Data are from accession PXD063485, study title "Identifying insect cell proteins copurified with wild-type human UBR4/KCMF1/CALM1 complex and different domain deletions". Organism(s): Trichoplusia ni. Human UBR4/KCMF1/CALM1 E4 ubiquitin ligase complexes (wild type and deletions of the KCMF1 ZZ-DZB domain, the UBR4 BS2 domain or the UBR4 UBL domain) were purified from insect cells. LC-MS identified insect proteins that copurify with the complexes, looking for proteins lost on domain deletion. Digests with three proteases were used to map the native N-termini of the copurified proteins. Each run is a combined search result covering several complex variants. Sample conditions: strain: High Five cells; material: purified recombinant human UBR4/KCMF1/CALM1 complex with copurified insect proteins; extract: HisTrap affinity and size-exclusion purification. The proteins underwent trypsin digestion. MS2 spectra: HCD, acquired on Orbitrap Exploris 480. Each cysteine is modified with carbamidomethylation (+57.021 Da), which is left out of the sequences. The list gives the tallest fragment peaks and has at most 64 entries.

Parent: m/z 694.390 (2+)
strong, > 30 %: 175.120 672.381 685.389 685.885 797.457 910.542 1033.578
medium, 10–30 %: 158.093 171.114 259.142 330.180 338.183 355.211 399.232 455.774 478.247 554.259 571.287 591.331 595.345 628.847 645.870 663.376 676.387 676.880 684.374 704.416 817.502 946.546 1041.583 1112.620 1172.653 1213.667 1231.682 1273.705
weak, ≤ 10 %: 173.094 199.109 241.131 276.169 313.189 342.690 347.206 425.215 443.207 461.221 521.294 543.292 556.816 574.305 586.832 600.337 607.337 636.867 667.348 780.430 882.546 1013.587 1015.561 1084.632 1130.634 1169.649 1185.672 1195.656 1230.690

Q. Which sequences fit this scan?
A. PTRSEIIIMATR
Posterior probability: 99%

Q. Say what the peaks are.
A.
ion	m/z
y1-NH3	158.093
a2	171.114
internal AT	173.094
y1	175.120
b2	199.109
y2-NH3	259.142
y2	276.169
y3-NH3	330.180
b3-NH3	338.183
b6++	342.690
y3	347.206
b3	355.211
b7++	399.232
b4-NH3	425.215
b8++	455.774
y4-NH3	461.221
y4	478.247
b9++	521.294
a5	543.292
b5-NH3	554.259
b10++	556.816
b5	571.287
y5-NH3	574.305
y10-NH3++	586.832
y5	591.331
y10++	595.345
b11++	607.337
y11-H2O++	636.867
y11++	645.870
b6-NH3	667.348
b6	684.374
parent-H2O++	685.389
parent-NH3++	685.885
y6	704.416
b7-NH3	780.430
b7	797.457
y7	817.502
a8	882.546
b8	910.542
y8	946.546
a9	1013.587
y9-H2O	1015.561
y9	1033.578
b9	1041.583
a10	1084.632
b10	1112.620
y10-NH3	1172.653
a11	1185.672
b11-H2O	1195.656
b11	1213.667
y11-NH3	1273.705

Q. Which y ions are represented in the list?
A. y1, y2, y3, y4, y5, y6, y7, y8, y9, y10 and y11.